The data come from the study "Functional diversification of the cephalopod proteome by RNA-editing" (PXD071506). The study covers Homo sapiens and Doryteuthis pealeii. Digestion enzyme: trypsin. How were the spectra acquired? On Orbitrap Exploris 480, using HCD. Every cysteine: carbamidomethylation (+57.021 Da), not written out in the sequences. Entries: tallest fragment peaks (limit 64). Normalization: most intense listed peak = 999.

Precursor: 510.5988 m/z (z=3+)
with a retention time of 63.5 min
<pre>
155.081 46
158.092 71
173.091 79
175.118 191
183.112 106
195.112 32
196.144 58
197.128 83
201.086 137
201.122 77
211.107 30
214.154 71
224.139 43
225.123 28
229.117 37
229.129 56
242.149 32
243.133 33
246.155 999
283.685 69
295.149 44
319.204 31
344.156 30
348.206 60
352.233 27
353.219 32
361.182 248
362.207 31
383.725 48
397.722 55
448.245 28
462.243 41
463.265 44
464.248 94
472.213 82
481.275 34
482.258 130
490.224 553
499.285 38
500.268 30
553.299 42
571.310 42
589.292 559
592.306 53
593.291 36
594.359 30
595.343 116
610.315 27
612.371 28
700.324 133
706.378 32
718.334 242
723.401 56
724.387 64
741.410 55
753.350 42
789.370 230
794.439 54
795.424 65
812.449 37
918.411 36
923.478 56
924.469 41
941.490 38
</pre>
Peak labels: y1-NH3 = 158.092, int(EA-CO) = 173.091, y1 = 175.118, int(EA) = 201.086, int(EV-CO) = 201.122, int(EV-H2O) = 211.107, a2 = 214.154, b2-H2O = 224.139, b2-NH3 = 225.123, int(EV) = 229.117, y2-NH3 = 229.129, b2 = 242.149, int(EL) = 243.133, y2 = 246.155, y5(2+) = 295.149, y3-NH3 = 344.156, b3-H2O = 352.233, b3-NH3 = 353.219, y3 = 361.182, b6-H2O(2+) = 362.207, b7-H2O(2+) = 397.722, b8-H2O(2+) = 462.243, y4-H2O = 472.213, b4-H2O = 481.275, b4-NH3 = 482.258, y4 = 490.224, b4 = 499.285, int(KELE) = 500.268, y5 = 589.292, b5-H2O = 594.359, b5-NH3 = 595.343, b5 = 612.371, y6-H2O = 700.324, y6 = 718.334, b6-H2O = 723.401, b6-NH3 = 724.387, b6 = 741.410, y7 = 789.370, b7-H2O = 794.439, b7-NH3 = 795.424, b7 = 812.449, y8 = 918.411, b8-H2O = 923.478, b8-NH3 = 924.469, b8 = 941.490
Matches:
1) QLKELEAEVEDAR [0.99]
Mods: none
Calculated mass: 1528.7733 Da
Explained intensity: 84%
Bond coverage: 10 of 12
Neutral mass: 1528.775 Da
Order not fixed by the main ion series: Q1-L2, K3-E4